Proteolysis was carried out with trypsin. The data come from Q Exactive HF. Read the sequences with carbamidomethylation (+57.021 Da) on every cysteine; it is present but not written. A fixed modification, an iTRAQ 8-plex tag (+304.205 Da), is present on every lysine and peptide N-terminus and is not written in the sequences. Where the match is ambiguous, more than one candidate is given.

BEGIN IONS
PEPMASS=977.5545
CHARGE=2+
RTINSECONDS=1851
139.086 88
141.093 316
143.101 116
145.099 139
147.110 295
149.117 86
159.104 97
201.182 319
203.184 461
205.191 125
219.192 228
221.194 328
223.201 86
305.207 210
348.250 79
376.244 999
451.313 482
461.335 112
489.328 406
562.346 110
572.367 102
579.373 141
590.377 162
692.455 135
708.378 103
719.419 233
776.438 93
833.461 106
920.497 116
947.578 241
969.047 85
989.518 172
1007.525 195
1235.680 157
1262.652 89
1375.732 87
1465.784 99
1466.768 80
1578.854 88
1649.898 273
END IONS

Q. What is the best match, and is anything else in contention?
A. ALTEGGSSPSALQK
How sure: high

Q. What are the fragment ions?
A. 348.250 (a1+); 376.244 (b1+); 451.313 (y1+); 461.335 (a2+); 489.328 (b2+); 562.346 (y2-NH3+); 572.367 (b3-H2O+); 579.373 (y2+); 590.377 (b3+); 692.455 (y3+); 719.419 (b4+); 776.438 (b5+); 833.461 (b6+); 920.497 (b7+); 947.578 (y6+); 969.047 (parent-NH3++); 989.518 (b8-H2O+); 1007.525 (b8+); 1235.680 (y10+); 1262.652 (b11+); 1375.732 (b12+); 1465.784 (y12+); 1578.854 (y13+)

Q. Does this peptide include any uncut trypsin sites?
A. Zero.